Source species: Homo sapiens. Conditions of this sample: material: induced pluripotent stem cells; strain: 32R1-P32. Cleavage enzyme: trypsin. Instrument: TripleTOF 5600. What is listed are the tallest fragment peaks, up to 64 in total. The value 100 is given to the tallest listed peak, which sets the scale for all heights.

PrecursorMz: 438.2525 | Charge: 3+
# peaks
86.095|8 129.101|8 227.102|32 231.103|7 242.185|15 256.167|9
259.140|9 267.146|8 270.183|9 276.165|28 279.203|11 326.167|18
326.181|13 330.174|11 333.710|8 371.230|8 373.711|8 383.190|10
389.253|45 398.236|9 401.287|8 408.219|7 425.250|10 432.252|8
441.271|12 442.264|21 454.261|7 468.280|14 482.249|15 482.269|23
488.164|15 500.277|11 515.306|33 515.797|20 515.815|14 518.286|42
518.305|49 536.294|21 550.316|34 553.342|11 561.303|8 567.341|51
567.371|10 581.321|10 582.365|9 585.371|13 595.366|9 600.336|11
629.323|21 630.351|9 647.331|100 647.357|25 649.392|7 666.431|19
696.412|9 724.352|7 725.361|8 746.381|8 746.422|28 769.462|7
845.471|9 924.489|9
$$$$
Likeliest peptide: LKPEVVEELTR 99%
Modifications: none; Elemental formula: C58H101N15O19; Calculated mass: 1311.7398 Da; Precursor error: -3.2 ppm; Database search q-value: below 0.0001; From protein: Neuronal calcium sensor 1 (NCS1, P62166); Location: 8-18; Protein's organism: Homo sapiens; Order not shown by the fragments: P3-E4, T10-R11
Assignments: 276.165 y2; 389.253 y3; 518.286 y4; 647.331 y5; 373.711 y6²⁺; 845.471 y7; 536.294 y9²⁺; 600.336 y10²⁺; 242.185 b2; 468.280 b4; 567.341 b5; 666.431 b6; 333.710 b6²⁺; 398.236 b7²⁺; 924.489 b8; 259.140 y2-NH3; 500.277 y4-H2O; 629.323 y5-H2O; 550.316 b5-NH3; 649.392 b6-NH3; 561.303 b10-NH3²⁺; 432.252 parent-H2O³⁺; 227.102 internal PE; 326.167 internal PEV; 454.261 internal KPEV; 86.095 imm(L/I)